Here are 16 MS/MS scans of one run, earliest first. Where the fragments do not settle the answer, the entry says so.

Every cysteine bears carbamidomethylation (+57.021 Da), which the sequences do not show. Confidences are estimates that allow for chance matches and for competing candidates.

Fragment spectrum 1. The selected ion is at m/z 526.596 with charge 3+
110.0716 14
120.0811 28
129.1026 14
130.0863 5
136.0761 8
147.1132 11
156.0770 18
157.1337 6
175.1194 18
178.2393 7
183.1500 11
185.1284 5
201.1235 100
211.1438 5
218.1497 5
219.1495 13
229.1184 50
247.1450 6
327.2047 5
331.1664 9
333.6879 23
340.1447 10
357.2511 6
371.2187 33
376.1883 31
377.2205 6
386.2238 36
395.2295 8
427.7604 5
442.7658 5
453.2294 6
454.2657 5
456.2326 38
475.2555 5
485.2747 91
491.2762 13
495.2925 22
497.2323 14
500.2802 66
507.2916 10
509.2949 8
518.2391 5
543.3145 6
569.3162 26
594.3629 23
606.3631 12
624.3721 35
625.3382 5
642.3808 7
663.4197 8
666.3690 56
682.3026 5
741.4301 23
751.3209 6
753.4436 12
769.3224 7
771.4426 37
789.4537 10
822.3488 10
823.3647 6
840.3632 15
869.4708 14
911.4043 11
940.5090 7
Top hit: AMHLNDSAAPLGSHR isolated at M+1
Reliability: confident, 99%
Assigned peaks:
| m/z | ion |
|---|---|
| 110.0716 | immonium H |
| 175.1194 | y1 |
| 333.6879 | y6++ |
| 340.1447 | b3 |
| 453.2294 | b4 |
| 456.2326 | y4 |
| 569.3162 | y5 |
| 666.3690 | y6 |
| 682.3026 | b6 |
| 751.3209 | b7-H2O |
| 840.3632 | b8 |
| 911.4043 | b9 |

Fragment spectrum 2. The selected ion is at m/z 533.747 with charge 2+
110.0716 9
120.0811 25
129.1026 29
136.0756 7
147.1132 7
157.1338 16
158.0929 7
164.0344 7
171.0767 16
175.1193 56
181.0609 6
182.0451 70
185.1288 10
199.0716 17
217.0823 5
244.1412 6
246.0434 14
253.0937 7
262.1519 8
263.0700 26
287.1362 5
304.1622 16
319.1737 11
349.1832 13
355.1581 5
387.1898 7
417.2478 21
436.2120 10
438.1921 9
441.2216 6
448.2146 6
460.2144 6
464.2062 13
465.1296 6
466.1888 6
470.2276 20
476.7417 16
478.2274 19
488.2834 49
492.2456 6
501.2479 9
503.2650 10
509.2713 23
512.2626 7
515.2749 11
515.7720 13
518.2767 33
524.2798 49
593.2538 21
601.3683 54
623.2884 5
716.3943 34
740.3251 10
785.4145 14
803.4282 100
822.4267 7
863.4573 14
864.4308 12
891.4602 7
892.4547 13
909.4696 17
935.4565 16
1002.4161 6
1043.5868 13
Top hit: DM[Oxidation]SDLAIER isolated at M+1
Reliability: confident, 99%
Assigned peaks:
| m/z | ion |
|---|---|
| 158.0929 | y1-NH3 |
| 175.1193 | y1 |
| 199.0716 | b2-CH4SO |
| 263.0700 | b2 |
| 287.1362 | y2-NH3 |
| 304.1622 | y2 |
| 387.1898 | int SDLA |
| 417.2478 | y3 |
| 465.1296 | b4 |
| 488.2834 | y4 |
| 501.2479 | parent-CH4SO++ |
| 601.3683 | y5 |
| 716.3943 | y6 |
| 785.4145 | y7-H2O |
| 803.4282 | y7 |

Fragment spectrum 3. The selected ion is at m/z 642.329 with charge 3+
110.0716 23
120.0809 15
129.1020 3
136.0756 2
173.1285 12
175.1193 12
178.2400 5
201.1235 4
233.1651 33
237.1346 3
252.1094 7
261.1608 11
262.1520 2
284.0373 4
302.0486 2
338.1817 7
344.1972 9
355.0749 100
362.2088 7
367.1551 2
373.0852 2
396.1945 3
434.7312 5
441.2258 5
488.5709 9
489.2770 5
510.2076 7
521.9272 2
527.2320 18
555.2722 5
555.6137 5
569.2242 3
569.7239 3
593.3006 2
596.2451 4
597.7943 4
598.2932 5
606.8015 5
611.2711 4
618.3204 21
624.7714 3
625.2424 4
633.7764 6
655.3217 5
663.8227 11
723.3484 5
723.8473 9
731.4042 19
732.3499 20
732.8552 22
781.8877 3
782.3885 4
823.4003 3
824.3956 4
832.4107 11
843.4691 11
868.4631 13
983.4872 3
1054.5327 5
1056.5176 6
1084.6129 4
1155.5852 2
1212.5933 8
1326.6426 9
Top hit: FITVHNGTADHLENISR isolated at M+1
Reliability: confident, 99%
Assigned peaks:
| m/z | ion |
|---|---|
| 110.0716 | immonium H |
| 120.0809 | immonium F |
| 173.1285 | int TV-CO |
| 175.1193 | y1 |
| 201.1235 | int TV |
| 233.1651 | a2 |
| 237.1346 | int VH |
| 252.1094 | int HN |
| 261.1608 | b2 |
| 262.1520 | y2 |
| 338.1817 | int TVH |
| 344.1972 | b3-H2O |
| 362.2088 | b3 |
| 434.7312 | y7++ |
| 489.2770 | y4 |
| 555.2722 | y15+++ |
| 597.7943 | y11-H2O++ |
| 598.2932 | y11-NH3++ |
| 606.8015 | y11++ |
| 618.3204 | y5 |
| 663.8227 | y12++ |
| 723.3484 | y13-H2O++ |
| 723.8473 | y13-NH3++ |
| 731.4042 | y6 |
| 732.3499 | y13++ |
| 732.8552 | y13++ iso1 |
| 781.8877 | y14++ |
| 782.3885 | y14++ iso1 |
| 823.4003 | b15-NH3++ |
| 832.4107 | y15++ |
| 868.4631 | y7 |
| 983.4872 | y8 |
| 1054.5327 | y9 |
| 1056.5176 | b10 |
| 1155.5852 | y10 |
| 1212.5933 | y11 |
| 1326.6426 | y12 |

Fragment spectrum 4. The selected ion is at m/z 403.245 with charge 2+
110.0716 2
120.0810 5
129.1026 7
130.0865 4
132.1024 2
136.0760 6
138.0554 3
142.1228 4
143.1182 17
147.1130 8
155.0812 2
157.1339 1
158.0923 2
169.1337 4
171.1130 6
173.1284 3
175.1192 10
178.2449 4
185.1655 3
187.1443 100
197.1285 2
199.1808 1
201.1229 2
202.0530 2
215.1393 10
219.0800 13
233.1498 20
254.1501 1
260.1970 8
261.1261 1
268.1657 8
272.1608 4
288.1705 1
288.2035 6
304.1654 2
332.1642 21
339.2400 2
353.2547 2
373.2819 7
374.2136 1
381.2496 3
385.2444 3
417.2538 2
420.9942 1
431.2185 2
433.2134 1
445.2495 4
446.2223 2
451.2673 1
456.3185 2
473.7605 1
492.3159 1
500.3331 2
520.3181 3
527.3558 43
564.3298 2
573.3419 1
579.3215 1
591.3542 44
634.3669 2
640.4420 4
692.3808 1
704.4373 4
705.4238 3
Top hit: TIAM[Oxidation]LLK
Reliability: confident, 99%
Assigned peaks:
| m/z | ion |
|---|---|
| 129.1026 | y1-H2O |
| 130.0865 | y1-NH3 |
| 147.1130 | y1 |
| 187.1443 | a2 |
| 197.1285 | b2-H2O |
| 215.1393 | b2 |
| 219.0800 | int AM[Oxidation] |
| 260.1970 | y2 |
| 261.1261 | int M[Oxidation]L |
| 268.1657 | b3-H2O |
| 332.1642 | int IAM[Oxidation] |
| 373.2819 | y3 |
| 374.2136 | int M[Oxidation]LL |
| 433.2134 | b4 |
| 445.2495 | int IAM[Oxidation]L |
| 456.3185 | y4-CH4SO |
| 520.3181 | y4 |
| 527.3558 | y5-CH4SO |
| 591.3542 | y5 |
| 640.4420 | y6-CH4SO |
| 704.4373 | y6 |

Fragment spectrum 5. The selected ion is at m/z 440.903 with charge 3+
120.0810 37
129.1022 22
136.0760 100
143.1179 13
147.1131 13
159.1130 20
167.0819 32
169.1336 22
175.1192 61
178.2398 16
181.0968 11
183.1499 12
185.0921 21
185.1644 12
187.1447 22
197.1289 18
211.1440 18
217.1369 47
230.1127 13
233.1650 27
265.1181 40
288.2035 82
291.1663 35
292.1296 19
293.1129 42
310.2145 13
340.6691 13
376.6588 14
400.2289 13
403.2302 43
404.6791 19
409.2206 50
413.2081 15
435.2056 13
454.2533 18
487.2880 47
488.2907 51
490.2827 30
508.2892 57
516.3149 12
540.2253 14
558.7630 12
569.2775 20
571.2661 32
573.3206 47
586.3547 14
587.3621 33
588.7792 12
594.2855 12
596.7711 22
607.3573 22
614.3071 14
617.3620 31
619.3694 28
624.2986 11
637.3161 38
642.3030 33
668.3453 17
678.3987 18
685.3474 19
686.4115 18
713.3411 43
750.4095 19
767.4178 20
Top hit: RGPEMAAVVFSR isolated at M+1
Reliability: confident, 99%
Assigned peaks:
| m/z | ion |
|---|---|
| 120.0810 | immonium F |
| 175.1192 | y1 |
| 409.2206 | y3 |
| 490.2827 | y4-H2O |
| 508.2892 | y4 |
| 571.2661 | b5 |
| 607.3573 | y5 |
| 614.3071 | a6 |
| 624.2986 | b6-H2O |
| 642.3030 | b6 |
| 678.3987 | y6 |
| 685.3474 | a7 |
| 713.3411 | b7 |

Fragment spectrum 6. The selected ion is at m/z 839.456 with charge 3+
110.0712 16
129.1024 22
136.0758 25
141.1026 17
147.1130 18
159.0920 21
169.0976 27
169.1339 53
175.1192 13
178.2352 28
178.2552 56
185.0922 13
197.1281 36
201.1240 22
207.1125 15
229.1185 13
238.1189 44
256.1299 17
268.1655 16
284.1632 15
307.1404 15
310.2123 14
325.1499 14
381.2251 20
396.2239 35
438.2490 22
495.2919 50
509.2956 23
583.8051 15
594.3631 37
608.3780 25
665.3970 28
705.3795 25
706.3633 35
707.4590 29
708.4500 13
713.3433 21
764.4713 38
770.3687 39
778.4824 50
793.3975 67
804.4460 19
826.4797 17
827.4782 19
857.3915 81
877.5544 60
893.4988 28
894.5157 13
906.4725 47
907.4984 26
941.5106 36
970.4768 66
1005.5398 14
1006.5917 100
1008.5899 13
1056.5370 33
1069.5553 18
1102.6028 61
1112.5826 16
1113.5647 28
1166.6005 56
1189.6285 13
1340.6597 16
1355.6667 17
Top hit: IPGLQVVAVEPASSPVLSGGM[Oxidation]AGPHK isolated at M+2
Reliability: confident, 99%
Assigned peaks:
| m/z | ion |
|---|---|
| 110.0712 | immonium H |
| 129.1024 | y1-H2O |
| 147.1130 | y1 |
| 238.1189 | int PAS-H2O |
| 256.1299 | int PAS |
| 268.1655 | b3 |
| 284.1632 | int SPV |
| 310.2123 | int PVL |
| 381.2251 | y3 |
| 396.2239 | int PGLQ |
| 438.2490 | y4 |
| 495.2919 | int PGLQV |
| 583.8051 | y12++ |
| 594.3631 | int PGLQVV |
| 608.3780 | b6 |
| 706.3633 | y15++ |
| 707.4590 | b7 |
| 713.3433 | y7 |
| 770.3687 | y8 |
| 778.4824 | b8 |
| 793.3975 | y9-CH4SO |
| 857.3915 | y9 |
| 877.5544 | b9 |
| 970.4768 | y10 |
| 1006.5917 | b10 |
| 1069.5553 | y11 |
| 1102.6028 | y12-CH4SO |
| 1166.6005 | y12 |
| 1189.6285 | y13-CH4SO |
| 1340.6597 | y14 |

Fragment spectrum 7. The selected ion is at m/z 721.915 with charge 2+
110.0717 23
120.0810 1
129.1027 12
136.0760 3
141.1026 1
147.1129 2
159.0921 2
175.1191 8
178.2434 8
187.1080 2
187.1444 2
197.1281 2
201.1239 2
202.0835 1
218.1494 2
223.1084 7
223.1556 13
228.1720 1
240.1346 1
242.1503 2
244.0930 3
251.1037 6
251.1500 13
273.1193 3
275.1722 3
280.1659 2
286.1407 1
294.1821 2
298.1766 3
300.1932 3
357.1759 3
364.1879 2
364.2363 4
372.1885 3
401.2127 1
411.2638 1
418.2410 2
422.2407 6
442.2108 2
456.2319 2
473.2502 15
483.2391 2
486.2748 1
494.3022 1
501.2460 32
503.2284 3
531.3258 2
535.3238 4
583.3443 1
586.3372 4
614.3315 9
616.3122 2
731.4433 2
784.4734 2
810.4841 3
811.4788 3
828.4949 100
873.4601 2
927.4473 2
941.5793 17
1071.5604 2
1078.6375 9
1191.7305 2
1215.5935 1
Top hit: SYLHIPSIITAAR isolated at M+1
Reliability: confident, 99%
Assigned peaks:
| m/z | ion |
|---|---|
| 110.0717 | immonium H |
| 136.0760 | immonium Y |
| 175.1191 | y1 |
| 201.1239 | int SI |
| 223.1084 | a2 |
| 223.1556 | int LH-CO |
| 251.1037 | b2 |
| 251.1500 | int LH |
| 280.1659 | int IPS-H2O |
| 298.1766 | int IPS |
| 364.1879 | b3 |
| 364.2363 | int LHI |
| 401.2127 | y4-NH3 |
| 411.2638 | int IPSI |
| 418.2410 | y4 |
| 473.2502 | a4 |
| 483.2391 | b4-H2O |
| 501.2460 | b4 |
| 531.3258 | y5 |
| 583.3443 | int PSIITA |
| 586.3372 | a5 |
| 614.3315 | b5 |
| 731.4433 | y7 |
| 810.4841 | y8-H2O |
| 828.4949 | y8 |
| 941.5793 | y9 |
| 1078.6375 | y10 |
| 1191.7305 | y11 |

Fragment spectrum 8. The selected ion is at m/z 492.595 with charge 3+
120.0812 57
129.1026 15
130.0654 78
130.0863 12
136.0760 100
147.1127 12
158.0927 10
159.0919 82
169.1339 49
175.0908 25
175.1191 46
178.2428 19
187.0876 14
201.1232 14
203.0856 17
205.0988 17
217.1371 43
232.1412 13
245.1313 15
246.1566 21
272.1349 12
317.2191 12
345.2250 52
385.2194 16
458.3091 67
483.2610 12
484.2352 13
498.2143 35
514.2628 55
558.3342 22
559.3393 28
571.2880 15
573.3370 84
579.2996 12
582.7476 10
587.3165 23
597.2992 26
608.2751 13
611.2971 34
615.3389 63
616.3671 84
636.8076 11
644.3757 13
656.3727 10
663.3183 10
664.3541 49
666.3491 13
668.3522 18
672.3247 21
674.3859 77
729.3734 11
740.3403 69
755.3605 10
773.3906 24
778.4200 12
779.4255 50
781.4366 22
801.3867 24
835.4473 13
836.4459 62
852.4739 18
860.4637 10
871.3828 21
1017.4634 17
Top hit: RDLETWTDLVAR isolated at M+1
Reliability: confident, 99%
Assigned peaks:
| m/z | ion |
|---|---|
| 158.0927 | y1-NH3 |
| 159.0919 | immonium W |
| 175.1191 | y1 |
| 246.1566 | y2 |
| 272.1349 | b2 |
| 345.2250 | y3 |
| 385.2194 | b3 |
| 458.3091 | y4 |
| 514.2628 | b4 |
| 573.3370 | y5 |
| 597.2992 | b5-H2O |
| 656.3727 | y6-H2O |
| 674.3859 | y6 |
| 773.3906 | a6 |
| 801.3867 | b6 |
| 860.4637 | y7 |
| 1017.4634 | b8 |

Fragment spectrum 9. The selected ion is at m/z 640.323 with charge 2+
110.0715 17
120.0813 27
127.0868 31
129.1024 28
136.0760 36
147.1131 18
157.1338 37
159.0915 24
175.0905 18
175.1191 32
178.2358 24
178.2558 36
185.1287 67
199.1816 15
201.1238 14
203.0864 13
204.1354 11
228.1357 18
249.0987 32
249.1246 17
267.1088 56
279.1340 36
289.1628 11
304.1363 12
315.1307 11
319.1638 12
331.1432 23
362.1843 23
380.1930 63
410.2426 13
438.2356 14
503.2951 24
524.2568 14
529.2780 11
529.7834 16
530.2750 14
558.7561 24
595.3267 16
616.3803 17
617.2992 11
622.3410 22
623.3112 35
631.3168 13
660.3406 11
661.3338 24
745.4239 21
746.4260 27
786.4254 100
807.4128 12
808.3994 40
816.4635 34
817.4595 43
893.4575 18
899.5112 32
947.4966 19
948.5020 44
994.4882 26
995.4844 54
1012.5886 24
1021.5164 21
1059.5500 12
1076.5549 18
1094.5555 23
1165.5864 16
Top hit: AMQMAEILTGGR isolated at M+2
Reliability: fairly confident, 90%
Assigned peaks:
| m/z | ion |
|---|---|
| 175.0905 | a2 |
| 175.1191 | y1 |
| 203.0864 | b2 |
| 289.1628 | y3 |
| 331.1432 | b3 |
| 503.2951 | y5 |
| 529.2780 | y10-H2O++ |
| 529.7834 | y10-H2O++ iso1 |
| 616.3803 | y6 |
| 745.4239 | y7 |
| 746.4260 | y7 iso1 |
| 816.4635 | y8 |
| 817.4595 | y8 iso1 |
| 947.4966 | y9 |
| 948.5020 | y9 iso1 |

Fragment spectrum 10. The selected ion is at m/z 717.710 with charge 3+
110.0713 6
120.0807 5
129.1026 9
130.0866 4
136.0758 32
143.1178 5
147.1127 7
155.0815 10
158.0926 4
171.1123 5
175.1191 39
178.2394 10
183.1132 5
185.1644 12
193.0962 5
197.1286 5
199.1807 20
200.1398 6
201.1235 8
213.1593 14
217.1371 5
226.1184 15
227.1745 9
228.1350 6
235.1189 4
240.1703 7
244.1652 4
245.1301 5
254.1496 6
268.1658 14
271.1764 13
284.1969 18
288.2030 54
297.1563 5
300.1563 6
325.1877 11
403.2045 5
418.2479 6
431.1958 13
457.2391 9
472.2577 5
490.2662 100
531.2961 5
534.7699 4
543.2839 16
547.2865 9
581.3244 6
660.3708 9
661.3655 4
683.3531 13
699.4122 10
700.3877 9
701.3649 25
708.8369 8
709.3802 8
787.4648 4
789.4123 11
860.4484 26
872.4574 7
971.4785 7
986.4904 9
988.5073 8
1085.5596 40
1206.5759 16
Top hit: VLAVTAASSTYPQAEIEAATR isolated at M+2
Reliability: confident, 99%
Assigned peaks:
| m/z | ion |
|---|---|
| 136.0758 | immonium Y |
| 158.0926 | y1-NH3 |
| 175.1191 | y1 |
| 185.1644 | a2 |
| 213.1593 | b2 |
| 284.1969 | b3 |
| 297.1563 | int PQA |
| 534.7699 | y10-NH3++ |
| 543.2839 | y10++ |
| 547.2865 | y5 |
| 660.3708 | y6 |
| 789.4123 | y7 |
| 860.4484 | y8 |
| 971.4785 | y9-NH3 |
| 988.5073 | y9 |
| 1085.5596 | y10 |

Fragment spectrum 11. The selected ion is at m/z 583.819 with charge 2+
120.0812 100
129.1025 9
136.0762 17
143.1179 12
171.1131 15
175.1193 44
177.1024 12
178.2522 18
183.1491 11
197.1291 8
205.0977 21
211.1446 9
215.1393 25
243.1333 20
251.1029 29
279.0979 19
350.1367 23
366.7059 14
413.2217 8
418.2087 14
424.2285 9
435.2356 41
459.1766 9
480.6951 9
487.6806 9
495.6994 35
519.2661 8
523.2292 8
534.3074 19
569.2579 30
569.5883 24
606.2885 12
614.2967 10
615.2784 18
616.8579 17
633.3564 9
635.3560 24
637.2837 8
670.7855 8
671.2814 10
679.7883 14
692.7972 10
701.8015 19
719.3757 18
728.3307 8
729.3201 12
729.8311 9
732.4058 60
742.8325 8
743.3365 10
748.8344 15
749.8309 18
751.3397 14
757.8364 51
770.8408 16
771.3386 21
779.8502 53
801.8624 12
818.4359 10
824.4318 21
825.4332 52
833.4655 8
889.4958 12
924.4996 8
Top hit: EIVPLFYER isolated at M+1
Reliability: tentative, 40%
Also possible: another sequence or form, tentative, 60%
Assigned peaks:
| m/z | ion |
|---|---|
| 120.0812 | immonium F |
| 136.0762 | immonium Y |
| 175.1193 | y1 |
| 215.1393 | a2 |
| 243.1333 | b2 |
| 614.2967 | y4 |
| 824.4318 | y6 |
| 825.4332 | y6 iso1 |

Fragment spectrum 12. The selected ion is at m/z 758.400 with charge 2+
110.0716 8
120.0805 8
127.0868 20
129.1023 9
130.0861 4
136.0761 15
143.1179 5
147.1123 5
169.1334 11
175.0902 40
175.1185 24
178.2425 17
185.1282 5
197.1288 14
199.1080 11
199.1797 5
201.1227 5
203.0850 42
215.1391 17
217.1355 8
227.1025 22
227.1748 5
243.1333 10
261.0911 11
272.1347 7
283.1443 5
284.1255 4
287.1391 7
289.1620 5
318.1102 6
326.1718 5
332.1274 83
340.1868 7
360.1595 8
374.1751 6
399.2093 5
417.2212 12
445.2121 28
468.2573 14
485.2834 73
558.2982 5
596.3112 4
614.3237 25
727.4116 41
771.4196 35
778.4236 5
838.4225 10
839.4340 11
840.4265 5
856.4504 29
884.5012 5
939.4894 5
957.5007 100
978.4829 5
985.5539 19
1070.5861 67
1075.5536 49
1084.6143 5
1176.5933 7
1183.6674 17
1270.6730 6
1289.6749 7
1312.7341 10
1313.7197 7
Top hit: AMEIITELEPVNR isolated at M+1
Reliability: confident, 99%
Assigned peaks:
| m/z | ion |
|---|---|
| 169.1334 | int PV-CO |
| 175.0902 | a2 |
| 175.1185 | y1 |
| 197.1288 | int PV |
| 199.1080 | int EP-CO |
| 199.1797 | int II-CO |
| 203.0850 | b2 |
| 215.1391 | int IT |
| 227.1025 | int EP |
| 227.1748 | int II |
| 243.1333 | int EI |
| 261.0911 | int ME |
| 272.1347 | y2-NH3 |
| 289.1620 | y2 |
| 326.1718 | int EPV |
| 332.1274 | b3 |
| 340.1868 | int LEP |
| 374.1751 | int MEI |
| 445.2121 | b4 |
| 468.2573 | y4-NH3 |
| 485.2834 | y4 |
| 558.2982 | b5 |
| 596.3112 | y5-H2O |
| 614.3237 | y5 |
| 727.4116 | y6 |
| 839.4340 | y7-NH3 |
| 856.4504 | y7 |
| 939.4894 | y8-H2O |
| 957.5007 | y8 |
| 1070.5861 | y9 |
| 1183.6674 | y10 |

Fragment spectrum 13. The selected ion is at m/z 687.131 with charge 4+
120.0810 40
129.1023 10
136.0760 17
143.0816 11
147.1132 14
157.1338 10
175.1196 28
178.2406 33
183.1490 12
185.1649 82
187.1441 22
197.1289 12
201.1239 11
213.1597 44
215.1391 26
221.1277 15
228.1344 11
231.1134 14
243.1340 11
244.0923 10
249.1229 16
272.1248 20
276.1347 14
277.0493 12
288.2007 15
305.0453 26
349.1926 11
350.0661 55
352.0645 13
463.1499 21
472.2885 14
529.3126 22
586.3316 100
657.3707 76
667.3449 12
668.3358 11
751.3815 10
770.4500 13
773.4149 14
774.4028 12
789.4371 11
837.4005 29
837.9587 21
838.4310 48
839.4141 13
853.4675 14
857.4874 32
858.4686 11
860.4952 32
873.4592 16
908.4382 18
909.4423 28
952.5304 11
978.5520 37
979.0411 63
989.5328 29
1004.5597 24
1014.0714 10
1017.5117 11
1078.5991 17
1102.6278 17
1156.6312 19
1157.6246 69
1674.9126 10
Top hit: LVFTEGAAPLAPHTHVVFSLAGGPSLR isolated at M+1
Reliability: confident, 99%
Assigned peaks:
| m/z | ion |
|---|---|
| 120.0810 | immonium F |
| 143.0816 | int AA |
| 175.1196 | y1 |
| 185.1649 | a2 |
| 201.1239 | int SL |
| 213.1597 | b2 |
| 221.1277 | int FT-CO |
| 228.1344 | y4-NH3++ |
| 231.1134 | int FT-H2O |
| 249.1229 | int FT |
| 288.2007 | y2 |
| 472.2885 | y4 |
| 529.3126 | y5 |
| 586.3316 | y6 |
| 657.3707 | y7 |
| 770.4500 | y8 |
| 789.4371 | y15++ |
| 837.9587 | y16++ |
| 857.4874 | y9 |
| 978.5520 | y19++ |
| 1004.5597 | y10 |
| 1014.0714 | y20++ |
| 1674.9126 | y16 |

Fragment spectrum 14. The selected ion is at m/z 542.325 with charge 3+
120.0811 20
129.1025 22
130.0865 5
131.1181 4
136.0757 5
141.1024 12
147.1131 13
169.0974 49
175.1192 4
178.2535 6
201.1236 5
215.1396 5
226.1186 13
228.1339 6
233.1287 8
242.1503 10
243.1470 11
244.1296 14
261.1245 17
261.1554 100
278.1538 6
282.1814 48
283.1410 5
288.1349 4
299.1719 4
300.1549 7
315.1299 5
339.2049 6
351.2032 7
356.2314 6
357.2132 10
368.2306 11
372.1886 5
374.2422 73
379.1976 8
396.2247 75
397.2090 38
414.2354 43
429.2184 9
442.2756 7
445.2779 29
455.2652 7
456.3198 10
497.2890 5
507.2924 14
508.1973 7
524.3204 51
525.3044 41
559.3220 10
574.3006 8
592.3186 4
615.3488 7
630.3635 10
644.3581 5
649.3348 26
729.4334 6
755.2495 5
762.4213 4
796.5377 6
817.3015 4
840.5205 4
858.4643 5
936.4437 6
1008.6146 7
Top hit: LQPYIPAAAELPVLK isolated at M+2
Reliability: leaning, 65%
Also possible: another sequence or form, doubtful, 35%
Assigned peaks:
| m/z | ion |
|---|---|
| 129.1025 | y1-H2O |
| 130.0865 | y1-NH3 |
| 136.0757 | immonium Y |
| 147.1131 | y1 |
| 242.1503 | b2 |
| 339.2049 | b3 |
| 456.3198 | y4 |
| 615.3488 | b5 |
| 840.5205 | y8 |
| 1008.6146 | y10 |

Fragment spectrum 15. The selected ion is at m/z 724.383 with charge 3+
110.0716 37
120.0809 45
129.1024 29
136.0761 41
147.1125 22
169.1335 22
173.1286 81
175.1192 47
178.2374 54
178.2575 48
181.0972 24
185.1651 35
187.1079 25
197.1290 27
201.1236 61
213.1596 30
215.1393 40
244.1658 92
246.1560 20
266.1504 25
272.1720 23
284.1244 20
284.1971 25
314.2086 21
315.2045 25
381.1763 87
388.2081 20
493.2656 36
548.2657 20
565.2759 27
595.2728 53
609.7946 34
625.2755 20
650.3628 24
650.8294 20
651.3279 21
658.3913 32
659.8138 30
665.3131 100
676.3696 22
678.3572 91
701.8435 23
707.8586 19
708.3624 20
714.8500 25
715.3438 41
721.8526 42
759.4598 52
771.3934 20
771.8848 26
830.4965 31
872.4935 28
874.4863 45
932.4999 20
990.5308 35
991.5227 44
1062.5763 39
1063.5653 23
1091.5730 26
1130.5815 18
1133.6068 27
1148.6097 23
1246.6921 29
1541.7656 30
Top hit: HLAEGGLPVFGTCAGMVLLAR isolated at M+2
Reliability: confident, 99%
Assigned peaks:
| m/z | ion |
|---|---|
| 110.0716 | immonium H |
| 120.0809 | immonium F |
| 175.1192 | y1 |
| 246.1560 | y2 |
| 388.2081 | b8++ |
| 565.2759 | b6 |
| 650.3628 | a7 |
| 678.3572 | b7 |
| 759.4598 | y7 |
| 830.4965 | y8 |
| 874.4863 | b9 |
| 990.5308 | y9 |
| 1091.5730 | y10 |
| 1130.5815 | y11-H2O |
| 1148.6097 | y11 |

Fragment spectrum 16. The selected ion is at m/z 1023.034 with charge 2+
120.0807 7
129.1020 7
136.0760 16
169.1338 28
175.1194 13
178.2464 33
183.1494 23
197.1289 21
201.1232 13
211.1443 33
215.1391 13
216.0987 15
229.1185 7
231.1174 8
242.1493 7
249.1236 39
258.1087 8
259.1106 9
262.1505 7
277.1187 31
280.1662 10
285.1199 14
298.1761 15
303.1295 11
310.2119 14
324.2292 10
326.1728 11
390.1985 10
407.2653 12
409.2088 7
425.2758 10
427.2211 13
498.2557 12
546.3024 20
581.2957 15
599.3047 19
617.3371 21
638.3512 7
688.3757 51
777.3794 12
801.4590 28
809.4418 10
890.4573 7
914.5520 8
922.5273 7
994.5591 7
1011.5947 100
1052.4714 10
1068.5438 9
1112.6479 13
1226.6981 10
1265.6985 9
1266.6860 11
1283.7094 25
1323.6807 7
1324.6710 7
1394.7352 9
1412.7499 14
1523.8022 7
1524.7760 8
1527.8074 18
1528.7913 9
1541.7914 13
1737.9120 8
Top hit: TNSITPVELQAIWDSLEK isolated at M+1
Reliability: leaning, 75%
Also possible: another sequence or form, doubtful, 25%
Assigned peaks:
| m/z | ion |
|---|---|
| 129.1020 | y1-H2O |
| 216.0987 | b2 |
| 285.1199 | b3-H2O |
| 303.1295 | b3 |
| 777.3794 | y6 |
| 890.4573 | y7 |
| 1412.7499 | y12-H2O |
| 1527.8074 | y13 |

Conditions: Sample species: Moorella thermoacetica ATCC 39073. Sample conditions: strain: ATCC 39073. Protein digestion was performed with trypsin. Run on Orbitrap Fusion Lumos, fragmented with HCD.